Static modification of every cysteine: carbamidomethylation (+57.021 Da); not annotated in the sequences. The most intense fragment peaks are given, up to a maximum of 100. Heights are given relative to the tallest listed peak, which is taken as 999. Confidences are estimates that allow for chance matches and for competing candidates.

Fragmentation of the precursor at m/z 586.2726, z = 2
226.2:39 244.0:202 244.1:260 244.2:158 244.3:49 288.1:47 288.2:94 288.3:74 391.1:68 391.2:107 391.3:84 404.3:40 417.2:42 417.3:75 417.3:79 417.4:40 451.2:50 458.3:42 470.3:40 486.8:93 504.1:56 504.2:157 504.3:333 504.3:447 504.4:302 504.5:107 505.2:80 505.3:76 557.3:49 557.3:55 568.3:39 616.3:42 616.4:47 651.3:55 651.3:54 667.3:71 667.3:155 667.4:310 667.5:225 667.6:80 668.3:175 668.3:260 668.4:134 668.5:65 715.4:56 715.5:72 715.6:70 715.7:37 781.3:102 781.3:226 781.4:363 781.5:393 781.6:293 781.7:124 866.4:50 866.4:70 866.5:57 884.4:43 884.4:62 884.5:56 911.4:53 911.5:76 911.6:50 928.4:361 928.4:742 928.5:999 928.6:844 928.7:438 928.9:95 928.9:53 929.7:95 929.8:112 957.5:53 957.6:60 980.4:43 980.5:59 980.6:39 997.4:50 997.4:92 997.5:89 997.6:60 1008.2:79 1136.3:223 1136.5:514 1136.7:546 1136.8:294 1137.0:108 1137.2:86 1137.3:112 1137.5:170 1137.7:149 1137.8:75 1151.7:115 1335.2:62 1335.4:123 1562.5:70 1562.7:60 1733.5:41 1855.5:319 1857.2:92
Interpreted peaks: 226.2 b_2-H2O; 244.1 b_2; 288.2 y_2; 391.2 b_3; 417.3 y_3; 504.3 y_4; 651.3 b_5-NH3; 667.4 y_5; 781.5 y_6; 866.4 b_7-H2O; 884.4 b_7; 911.5 y_7-NH3; 928.5 y_7; 980.5 b_8-NH3; 997.4 b_8
First choice: DQFNYSEIR (confidence 0.99)
PTMs: none; Chemical formula: C51H74N14O18; Protein match: Histidine--tRNA ligase (hisS, P62372); Protein positions: 31-39; Neutral mass: 1170.531 Da; Specificity: one end was not made by the enzyme; Residues whose order the peaks leave open: D1-Q2

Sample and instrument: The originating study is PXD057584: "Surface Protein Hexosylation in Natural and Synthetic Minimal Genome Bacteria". The study's record names Mycoplasmoides genitalium G37 and Mycoplasma mycoides subsp. capri str. GM12. The study tests whether the surface protein hexosylation system, which uses hexoses cleaved from exogenous oligosaccharides, is conserved in minimal-genome mycoplasmas, including the synthetic minimal bacterium JCVI-Syn3A. Membrane-enriched proteins were digested and analysed by LC-MS/MS to find hexosylated peptides and sites. The sample: strain: JCVI-Syn3A; material: membrane-enriched cell fraction; genotype: synthetic minimal genome; medium: SP4 medium with 3 mg/mL maltose; time: stationary phase; extract: trypsin/Lys-C digest, C18 cleanup. Digestion enzyme: trypsin. Instrument used: LTQ Orbitrap Velos Pro. Fragments were measured at unit resolution, so match them within 0.5 m/z.